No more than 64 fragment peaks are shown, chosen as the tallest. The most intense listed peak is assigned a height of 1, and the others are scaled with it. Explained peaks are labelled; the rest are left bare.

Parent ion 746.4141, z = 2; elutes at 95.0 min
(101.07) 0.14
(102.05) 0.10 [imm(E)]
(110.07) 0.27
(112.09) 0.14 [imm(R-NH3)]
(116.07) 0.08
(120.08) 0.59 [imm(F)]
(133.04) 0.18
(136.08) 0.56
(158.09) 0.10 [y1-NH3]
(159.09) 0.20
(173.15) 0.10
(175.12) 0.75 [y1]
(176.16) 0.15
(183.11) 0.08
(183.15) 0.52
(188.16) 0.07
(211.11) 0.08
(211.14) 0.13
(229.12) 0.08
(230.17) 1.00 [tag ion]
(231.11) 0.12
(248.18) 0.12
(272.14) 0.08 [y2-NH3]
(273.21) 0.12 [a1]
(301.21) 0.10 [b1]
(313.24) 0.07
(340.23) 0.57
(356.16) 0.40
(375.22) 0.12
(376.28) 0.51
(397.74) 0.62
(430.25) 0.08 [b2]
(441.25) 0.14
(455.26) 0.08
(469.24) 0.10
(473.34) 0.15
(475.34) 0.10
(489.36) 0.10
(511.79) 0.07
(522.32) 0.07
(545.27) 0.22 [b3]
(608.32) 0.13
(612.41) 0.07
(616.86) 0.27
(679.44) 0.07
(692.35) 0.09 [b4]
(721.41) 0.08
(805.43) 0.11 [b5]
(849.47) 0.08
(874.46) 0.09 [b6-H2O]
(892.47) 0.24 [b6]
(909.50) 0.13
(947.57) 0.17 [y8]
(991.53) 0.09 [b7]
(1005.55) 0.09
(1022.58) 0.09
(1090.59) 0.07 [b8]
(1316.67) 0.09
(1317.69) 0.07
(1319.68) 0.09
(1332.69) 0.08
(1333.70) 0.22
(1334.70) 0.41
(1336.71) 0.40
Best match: [TMT6plex]-AEDFLSVVLNR
Estimated confidence: very likely
Modifications: a TMT 6/10/11-plex tag on the N-terminus | Monoisotopic mass: 1490.8296 Da | Precursor error: -10.7 ppm | Bonds covered: 9 of 10 | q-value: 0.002 | Species: Canis lupus | Observed mass: 1490.814 Da | Stretches of unproven order: L9-N10

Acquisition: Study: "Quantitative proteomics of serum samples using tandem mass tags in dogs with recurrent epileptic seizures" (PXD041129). Organism of origin: Canis lupus. Sample details: material: serum. Enzymatic digestion was performed using trypsin. Source instrument: Q Exactive.